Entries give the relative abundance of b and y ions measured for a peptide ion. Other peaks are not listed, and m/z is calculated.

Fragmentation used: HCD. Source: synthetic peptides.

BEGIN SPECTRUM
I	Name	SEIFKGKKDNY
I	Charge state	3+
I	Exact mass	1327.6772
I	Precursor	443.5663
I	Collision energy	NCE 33
mz | RA | Annotation
182.081 | 0.37 | y1
217.082 | 0.95 | b2
296.124 | 0.08 | y2
330.166 | 0.09 | b3
426.732 | 0.50 | y7^2
500.267 | 0.91 | y8^2
517.287 | 0.04 | b9^2
539.246 | 0.23 | y4
556.809 | 0.68 | y9^2
621.330 | 0.18 | y10^2
667.341 | 0.11 | y5
724.362 | 1.00 | y6
852.457 | 0.62 | y7
999.526 | 0.24 | y8
END SPECTRUM

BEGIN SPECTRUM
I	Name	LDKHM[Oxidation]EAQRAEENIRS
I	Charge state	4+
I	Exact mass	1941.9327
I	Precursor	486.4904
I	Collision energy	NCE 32
mz | RA | Annotation
106.050 | 0.01 | y1
229.118 | 0.06 | b2
247.640 | 0.02 | b4^2
262.151 | 0.02 | y2
321.157 | 0.01 | b5^2
375.235 | 0.03 | y3
385.679 | 0.02 | b6^2
421.197 | 0.01 | b7^2
483.897 | 0.01 | y12^3
485.561 | 0.01 | b12^3
487.754 | 0.03 | y8^2
489.278 | 0.06 | y4
494.272 | 0.03 | b4
523.576 | 0.04 | b13^3
529.583 | 0.48 | y13^3
551.784 | 0.11 | y9^2
561.270 | 0.02 | b14^3
572.281 | 0.35 | y14^3
587.302 | 0.24 | y10^2
610.623 | 1.00 | y15^3
618.321 | 0.05 | y5
651.823 | 0.25 | y11^2
725.341 | 0.18 | y12^2
727.838 | 0.01 | b12^2
747.363 | 0.02 | y6
784.860 | 0.02 | b13^2
793.871 | 0.16 | y13^2
818.400 | 0.02 | y7
END SPECTRUM

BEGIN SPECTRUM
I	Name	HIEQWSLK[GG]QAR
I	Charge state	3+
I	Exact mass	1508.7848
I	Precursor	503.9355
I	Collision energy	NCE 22
mz | RA | Annotation
175.119 | 0.22 | y1
246.156 | 0.22 | y2
251.150 | 0.16 | b2
308.680 | 0.29 | y4^2
347.669 | 0.12 | b5^2
365.222 | 0.53 | y5^2
374.215 | 0.61 | y3
391.185 | 0.22 | b6^2
408.738 | 0.42 | y6^2
508.251 | 0.51 | b4
565.807 | 0.08 | y8^2
568.796 | 0.11 | b8^2
616.353 | 1.00 | y4
630.328 | 0.24 | y9^2
632.825 | 0.09 | b9^2
668.344 | 0.07 | b10^2
686.870 | 0.11 | y10^2
694.331 | 0.38 | b5
729.437 | 0.68 | y5
781.363 | 0.42 | b6
816.469 | 0.51 | y6
894.447 | 0.27 | b7
END SPECTRUM

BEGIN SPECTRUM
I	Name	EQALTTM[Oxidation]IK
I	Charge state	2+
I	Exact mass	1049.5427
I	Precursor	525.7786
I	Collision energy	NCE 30
mz | RA | Annotation
147.113 | 0.05 | y1
258.108 | 0.17 | b2
260.197 | 0.04 | y2
329.146 | 0.09 | b3
361.709 | 0.03 | y6^2
407.232 | 0.07 | y3
508.280 | 0.37 | y4
609.328 | 1.00 | y5
722.412 | 0.40 | y6
793.449 | 0.67 | y7
END SPECTRUM

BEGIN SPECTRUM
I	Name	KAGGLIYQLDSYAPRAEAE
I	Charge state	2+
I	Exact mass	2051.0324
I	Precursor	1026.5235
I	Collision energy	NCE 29
mz | RA | Annotation
148.060 | 0.02 | y1
200.139 | 0.11 | b2
219.098 | 0.02 | y2
257.161 | 0.09 | b3
314.182 | 0.07 | b4
427.266 | 0.65 | b5
540.350 | 0.92 | b6
672.331 | 0.86 | y6
703.414 | 0.43 | b7
743.368 | 0.49 | y7
817.438 | 0.11 | b15^2
831.472 | 0.26 | b8
852.957 | 0.03 | b16^2
906.432 | 0.20 | y8
917.478 | 0.31 | b17^2
926.957 | 0.02 | y17^2
944.556 | 0.23 | b9
952.997 | 0.25 | b18^2
962.476 | 0.09 | y18^2
993.464 | 1.00 | y9
1059.583 | 0.42 | b10
1108.491 | 0.65 | y10
1146.615 | 0.04 | b11
1221.575 | 0.57 | y11
1309.679 | 0.07 | b12
1349.633 | 0.33 | y12
1380.716 | 0.12 | b13
1512.697 | 0.21 | y13
END SPECTRUM

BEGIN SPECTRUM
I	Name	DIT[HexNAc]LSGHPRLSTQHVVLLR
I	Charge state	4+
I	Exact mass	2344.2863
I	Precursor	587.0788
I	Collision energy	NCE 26
mz | RA | Annotation
229.118 | 0.37 | b2
500.355 | 0.18 | y4
519.311 | 0.04 | y13^3
538.318 | 0.05 | y14^3
567.329 | 0.20 | y15^3
599.424 | 0.06 | y5
605.023 | 0.25 | y16^3
706.399 | 0.14 | y17^3
709.933 | 0.46 | y12^2
778.463 | 0.18 | y13^2
806.973 | 0.39 | y14^2
850.489 | 1.00 | y15^2
907.031 | 0.49 | y16^2
END SPECTRUM

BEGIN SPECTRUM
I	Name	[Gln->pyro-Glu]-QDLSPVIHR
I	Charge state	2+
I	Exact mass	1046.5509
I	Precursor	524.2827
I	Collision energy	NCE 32
mz | RA | Annotation
175.119 | 0.15 | y1
227.066 | 0.01 | b2
262.669 | 0.01 | y4^2
311.195 | 0.59 | y5^2
312.178 | 0.20 | y2
340.150 | 0.16 | b3
354.711 | 0.19 | y6^2
425.262 | 0.33 | y3
427.182 | 0.21 | b4
621.383 | 1.00 | y5
623.304 | 0.04 | b6
708.415 | 0.15 | y6
873.446 | 0.01 | b8
END SPECTRUM

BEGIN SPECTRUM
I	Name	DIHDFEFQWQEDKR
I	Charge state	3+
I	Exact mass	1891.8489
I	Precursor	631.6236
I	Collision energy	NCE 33
mz | RA | Annotation
152.111 | 0.03 | y2^2
175.119 | 0.27 | y1
229.118 | 0.02 | b2
303.214 | 1.00 | y2
338.175 | 0.04 | y5^2
366.177 | 0.28 | b3
379.161 | 0.04 | b6^2
418.241 | 0.14 | y3
431.214 | 0.12 | y6^2
452.695 | 0.04 | b7^2
481.204 | 0.28 | b4
495.244 | 0.02 | y7^2
547.283 | 0.42 | y4
568.778 | 0.07 | y8^2
628.273 | 0.20 | b5
633.299 | 0.04 | y9^2
675.342 | 0.68 | y5
706.833 | 0.07 | y10^2
757.315 | 0.62 | b6
764.347 | 0.16 | y11^2
832.876 | 0.13 | y12^2
861.421 | 0.66 | y6
904.384 | 0.22 | b7
989.480 | 0.09 | y7
1032.442 | 0.18 | b8
1136.548 | 0.05 | y8
1218.521 | 0.02 | b9
1265.591 | 0.01 | y9
1412.659 | 0.02 | y10
END SPECTRUM

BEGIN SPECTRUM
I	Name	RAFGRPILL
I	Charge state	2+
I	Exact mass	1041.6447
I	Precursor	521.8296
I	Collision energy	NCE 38
mz | RA | Annotation
132.102 | 0.49 | y1
228.146 | 0.13 | b2
245.186 | 0.58 | y2
294.672 | 0.42 | b5^2
343.198 | 0.11 | b6^2
375.214 | 0.22 | b3
399.740 | 0.24 | b7^2
432.235 | 0.33 | b4
455.323 | 0.13 | y4
456.282 | 0.22 | b8^2
588.336 | 0.11 | b5
668.445 | 0.20 | y6
815.514 | 0.78 | y7
886.551 | 1.00 | y8
END SPECTRUM

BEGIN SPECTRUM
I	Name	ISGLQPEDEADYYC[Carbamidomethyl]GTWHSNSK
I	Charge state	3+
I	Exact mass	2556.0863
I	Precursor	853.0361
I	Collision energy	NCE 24
mz | RA | Annotation
201.123 | 0.04 | b2
258.145 | 0.12 | b3
371.229 | 0.09 | b4
435.220 | 0.03 | y4
499.287 | 0.16 | b5
538.733 | 0.01 | y9^2
572.279 | 0.02 | y5
701.796 | 0.02 | y11^2
758.358 | 0.01 | y6
794.828 | 0.02 | y13^2
859.349 | 0.02 | y14^2
916.427 | 0.03 | y8
916.863 | 0.03 | y15^2
981.384 | 0.02 | y16^2
1029.910 | 1.00 | y17^2
1076.458 | 0.04 | y9
1093.940 | 0.08 | y18^2
1178.992 | 0.04 | y20^2
1222.508 | 0.04 | y21^2
1239.521 | 0.02 | y10
1402.584 | 0.02 | y11
END SPECTRUM

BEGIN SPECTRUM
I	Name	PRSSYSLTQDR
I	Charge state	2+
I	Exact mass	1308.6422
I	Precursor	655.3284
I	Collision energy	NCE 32
mz | RA | Annotation
175.119 | 1.00 | y1
254.161 | 0.34 | b2
290.146 | 0.04 | y2
341.193 | 0.04 | b3
418.204 | 0.04 | y3
428.225 | 0.03 | b4
446.730 | 0.02 | b8^2
519.252 | 0.07 | y4
568.273 | 0.04 | b10^2
591.289 | 0.06 | b5
606.802 | 0.14 | y10^2
632.336 | 0.07 | y5
678.321 | 0.06 | b6
719.368 | 0.15 | y6
791.405 | 0.18 | b7
882.432 | 0.10 | y7
892.452 | 0.09 | b8
969.464 | 0.15 | y8
1020.511 | 0.07 | b9
1056.496 | 0.57 | y9
1135.538 | 0.63 | b10
END SPECTRUM

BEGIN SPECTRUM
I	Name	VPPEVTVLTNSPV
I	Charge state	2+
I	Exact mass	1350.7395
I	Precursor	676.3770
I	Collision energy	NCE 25
mz | RA | Annotation
118.086 | 0.03 | y1
197.128 | 0.07 | b2
215.139 | 1.00 | y2
302.171 | 0.15 | y3
416.214 | 0.04 | y4
423.224 | 0.05 | b4
517.262 | 0.08 | y5
522.292 | 0.04 | b5
623.340 | 0.07 | b6
630.346 | 0.06 | y6
722.408 | 0.11 | b7
835.492 | 0.17 | b8
936.540 | 0.03 | b9
1050.583 | 0.06 | b10
1137.615 | 0.32 | b11
END SPECTRUM

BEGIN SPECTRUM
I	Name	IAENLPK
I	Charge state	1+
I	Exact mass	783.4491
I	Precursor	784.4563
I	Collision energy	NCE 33
mz | RA | Annotation
147.113 | 0.13 | y1
185.128 | 0.32 | b2
244.166 | 1.00 | y2
314.171 | 0.23 | b3
357.250 | 0.20 | y3
428.214 | 0.87 | b4
471.293 | 0.14 | y4
541.298 | 0.37 | b5
600.335 | 0.09 | y5
671.372 | 0.07 | y6
END SPECTRUM

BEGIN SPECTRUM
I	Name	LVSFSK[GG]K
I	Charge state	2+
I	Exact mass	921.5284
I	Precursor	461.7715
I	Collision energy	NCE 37
mz | RA | Annotation
147.113 | 0.50 | y1
213.160 | 0.54 | b2
389.251 | 0.82 | y2
476.283 | 0.93 | y3
623.351 | 0.24 | y4
710.383 | 1.00 | y5
809.452 | 0.11 | y6
END SPECTRUM